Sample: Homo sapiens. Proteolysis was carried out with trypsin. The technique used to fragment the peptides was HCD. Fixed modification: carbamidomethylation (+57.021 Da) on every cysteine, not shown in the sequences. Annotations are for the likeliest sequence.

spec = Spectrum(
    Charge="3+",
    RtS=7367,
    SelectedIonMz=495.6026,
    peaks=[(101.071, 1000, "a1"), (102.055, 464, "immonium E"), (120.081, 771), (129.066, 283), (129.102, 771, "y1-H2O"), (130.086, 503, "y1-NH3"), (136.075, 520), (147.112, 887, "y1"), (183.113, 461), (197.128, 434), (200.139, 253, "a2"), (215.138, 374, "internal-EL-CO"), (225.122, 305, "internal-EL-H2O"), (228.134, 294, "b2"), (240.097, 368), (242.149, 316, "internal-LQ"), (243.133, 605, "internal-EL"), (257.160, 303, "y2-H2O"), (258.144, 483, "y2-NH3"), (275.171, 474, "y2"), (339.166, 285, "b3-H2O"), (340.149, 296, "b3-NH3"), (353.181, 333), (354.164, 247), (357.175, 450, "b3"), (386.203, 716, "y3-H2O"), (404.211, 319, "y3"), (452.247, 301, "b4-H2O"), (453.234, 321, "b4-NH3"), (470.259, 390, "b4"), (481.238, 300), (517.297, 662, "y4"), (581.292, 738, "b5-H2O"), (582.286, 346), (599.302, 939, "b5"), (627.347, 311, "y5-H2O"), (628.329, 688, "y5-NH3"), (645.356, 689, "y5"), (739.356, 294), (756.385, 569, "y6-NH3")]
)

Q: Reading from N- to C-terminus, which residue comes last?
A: K, lysine.

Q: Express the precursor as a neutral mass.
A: Take the m/z, subtract 1.00728, multiply what remains by 3, and you get 1483.786 Da.

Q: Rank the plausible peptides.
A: QVELELQQIEQK 0.99

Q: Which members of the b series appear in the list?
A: b2, b3, b4 and b5.

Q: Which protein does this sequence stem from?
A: Vacuolar protein sorting-associated protein 52 homolog (VPS52, Q8N1B4), residues 86 to 97.